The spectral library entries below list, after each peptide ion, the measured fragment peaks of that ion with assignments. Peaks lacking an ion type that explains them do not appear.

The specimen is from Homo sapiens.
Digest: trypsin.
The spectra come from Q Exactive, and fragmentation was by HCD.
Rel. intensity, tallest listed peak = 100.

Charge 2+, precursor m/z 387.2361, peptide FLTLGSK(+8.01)
120.0811 = 100% "F immonium";
137.1167 = 19% "y(1)-H2O+";
155.1271 = 10% "y(1)+";
171.1135 = 2% "int. LG";
187.1443 = 9% "int. LT-CO";
197.1291 = 1% "int. LT-H2O";
215.1391 = 5% "int. LT";
224.1495 = 2% "y(2)-H2O+";
233.1651 = 38% "a(2)+";
242.1602 = 6% "y(2)+";
261.1598 = 7% "b(2)+";
272.1593 = 2% "int. TLG";
281.1698 = 3% "y(3)-H2O+";
299.1805 = 24% "y(3)+";
344.1974 = 1% "b(3)-H2O+";
359.1916 = 2% "int. TLGS";
412.2654 = 10% "y(4)+";
495.3002 = 3% "y(5)-H2O+";
513.3125 = 44% "y(5)+";
608.3873 = 5% "y(6)-H2O+";
626.3963 = 14% "y(6)+"
How sure: 99%